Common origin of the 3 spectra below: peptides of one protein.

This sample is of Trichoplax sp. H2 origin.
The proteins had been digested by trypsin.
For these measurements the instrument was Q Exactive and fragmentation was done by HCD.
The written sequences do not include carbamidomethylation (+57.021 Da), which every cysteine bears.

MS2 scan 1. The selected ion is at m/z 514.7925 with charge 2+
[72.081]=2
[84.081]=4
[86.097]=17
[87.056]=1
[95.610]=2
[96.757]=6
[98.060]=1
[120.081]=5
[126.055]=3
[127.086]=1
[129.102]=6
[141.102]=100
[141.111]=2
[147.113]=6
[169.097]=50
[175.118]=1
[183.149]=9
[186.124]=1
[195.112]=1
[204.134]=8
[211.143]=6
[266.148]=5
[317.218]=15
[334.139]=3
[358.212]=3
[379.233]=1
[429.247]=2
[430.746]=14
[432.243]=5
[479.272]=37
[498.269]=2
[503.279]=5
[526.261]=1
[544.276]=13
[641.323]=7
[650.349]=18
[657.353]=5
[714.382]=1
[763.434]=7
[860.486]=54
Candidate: APPLFADLGK [99%]
Matched peaks:
[72.081]=2 <?>
[84.081]=4 <immonium K-NH3>
[86.097]=17 <immonium L/I>
[87.056]=1 <?>
[95.610]=2 <?>
[96.757]=6 <?>
[98.060]=1 <?>
[120.081]=5 <immonium F>
[126.055]=3 <?>
[127.086]=1 <?>
[129.102]=6 <y1-H2O>
[141.102]=100 <a2>
[141.111]=2 <?>
[147.113]=6 <y1>
[169.097]=50 <b2>
[175.118]=1 <?>
[183.149]=9 <internal PL-CO>
[186.124]=1 <y2-H2O>
[195.112]=1 <internal PP>
[204.134]=8 <y2>
[211.143]=6 <internal PL>
[266.148]=5 <b3>
[317.218]=15 <y3>
[334.139]=3 <internal FAD>
[358.212]=3 <internal PLF>
[379.233]=1 <b4>
[429.247]=2 <internal PLFA>
[430.746]=14 <y8^2>
[432.243]=5 <y4>
[479.272]=37 <y9^2>
[498.269]=2 <?>
[503.279]=5 <y5>
[526.261]=1 <?>
[544.276]=13 <internal PLFAD>
[641.323]=7 <?>
[650.349]=18 <y6>
[657.353]=5 <?>
[714.382]=1 <?>
[763.434]=7 <y7>
[860.486]=54 <y8>

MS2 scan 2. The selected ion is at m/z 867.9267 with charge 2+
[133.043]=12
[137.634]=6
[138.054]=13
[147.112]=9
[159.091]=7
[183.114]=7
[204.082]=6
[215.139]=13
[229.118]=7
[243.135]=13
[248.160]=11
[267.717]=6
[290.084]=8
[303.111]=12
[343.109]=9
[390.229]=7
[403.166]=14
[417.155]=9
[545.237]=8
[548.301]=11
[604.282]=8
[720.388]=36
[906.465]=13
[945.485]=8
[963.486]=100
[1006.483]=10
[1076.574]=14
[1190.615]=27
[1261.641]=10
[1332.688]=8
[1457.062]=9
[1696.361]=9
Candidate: IECAANLGWTAGTAATK [99%]
Matched peaks:
[133.043]=12 <immonium C(cam)>
[137.634]=6 <?>
[138.054]=13 <?>
[147.112]=9 <y1>
[159.091]=7 <immonium W>
[183.114]=7 <?>
[204.082]=6 <?>
[215.139]=13 <a2>
[229.118]=7 <?>
[243.135]=13 <b2>
[248.160]=11 <y2>
[267.717]=6 <?>
[290.084]=8 <?>
[303.111]=12 <internal CAA>
[343.109]=9 <?>
[390.229]=7 <y4>
[403.166]=14 <b3>
[417.155]=9 <internal CAAN>
[545.237]=8 <b5>
[548.301]=11 <y6>
[604.282]=8 <?>
[720.388]=36 <y8>
[906.465]=13 <y9>
[945.485]=8 <y10-H2O>
[963.486]=100 <y10>
[1006.483]=10 <?>
[1076.574]=14 <y11>
[1190.615]=27 <y12>
[1261.641]=10 <y13>
[1332.688]=8 <y14>
[1457.062]=9 <?>
[1696.361]=9 <?>

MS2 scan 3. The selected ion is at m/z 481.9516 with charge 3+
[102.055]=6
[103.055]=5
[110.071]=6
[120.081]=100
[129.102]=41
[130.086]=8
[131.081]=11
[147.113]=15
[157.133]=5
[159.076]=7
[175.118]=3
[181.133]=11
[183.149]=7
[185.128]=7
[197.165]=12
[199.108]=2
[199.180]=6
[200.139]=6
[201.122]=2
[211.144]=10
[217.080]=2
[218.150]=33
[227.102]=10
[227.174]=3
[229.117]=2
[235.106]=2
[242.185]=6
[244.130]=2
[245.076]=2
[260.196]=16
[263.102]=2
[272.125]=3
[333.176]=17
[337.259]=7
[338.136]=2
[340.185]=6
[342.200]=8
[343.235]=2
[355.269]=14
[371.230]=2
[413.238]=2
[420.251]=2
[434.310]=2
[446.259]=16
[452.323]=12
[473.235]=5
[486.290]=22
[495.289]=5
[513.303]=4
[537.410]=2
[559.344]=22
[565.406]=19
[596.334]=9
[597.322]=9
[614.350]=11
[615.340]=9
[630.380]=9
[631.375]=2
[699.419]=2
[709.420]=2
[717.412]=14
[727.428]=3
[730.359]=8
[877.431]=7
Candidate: DGVKLTLSALIDAK [99%]
Matched peaks:
[102.055]=6 <?>
[103.055]=5 <?>
[110.071]=6 <?>
[120.081]=100 <?>
[129.102]=41 <y1-H2O>
[130.086]=8 <y1-NH3>
[131.081]=11 <?>
[147.113]=15 <y1>
[157.133]=5 <?>
[159.076]=7 <?>
[175.118]=3 <?>
[181.133]=11 <?>
[183.149]=7 <?>
[185.128]=7 <?>
[197.165]=12 <?>
[199.108]=2 <?>
[199.180]=6 <?>
[200.139]=6 <y2-H2O>
[201.122]=2 <y2-NH3>
[211.144]=10 <?>
[217.080]=2 <?>
[218.150]=33 <y2>
[227.102]=10 <?>
[227.174]=3 <?>
[229.117]=2 <?>
[235.106]=2 <?>
[242.185]=6 <?>
[244.130]=2 <a3>
[245.076]=2 <?>
[260.196]=16 <?>
[263.102]=2 <?>
[272.125]=3 <b3>
[333.176]=17 <y3>
[337.259]=7 <?>
[338.136]=2 <?>
[340.185]=6 <?>
[342.200]=8 <internal LID>
[343.235]=2 <internal KLT>
[355.269]=14 <?>
[371.230]=2 <?>
[413.238]=2 <internal ALID>
[420.251]=2 <?>
[434.310]=2 <?>
[446.259]=16 <y4>
[452.323]=12 <?>
[473.235]=5 <?>
[486.290]=22 <?>
[495.289]=5 <b5-H2O>
[513.303]=4 <b5>
[537.410]=2 <?>
[559.344]=22 <y5>
[565.406]=19 <?>
[596.334]=9 <b6-H2O>
[597.322]=9 <b6-NH3>
[614.350]=11 <b6>
[615.340]=9 <?>
[630.380]=9 <y6>
[631.375]=2 <?>
[699.419]=2 <?>
[709.420]=2 <b7-H2O>
[717.412]=14 <y7>
[727.428]=3 <b7>
[730.359]=8 <?>
[877.431]=7 <?>

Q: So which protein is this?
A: Voltage-dependent anion-selective channel protein 2 (TRIADDRAFT_38158, B3S657, Trichoplax adhaerens).

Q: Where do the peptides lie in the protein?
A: APPLFADLGK (2-11), IECAANLGWTAGTAATK (200-216), DGVKLTLSALIDAK (251-264).

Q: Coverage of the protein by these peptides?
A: 15% coverage, from 41 of 281 residues.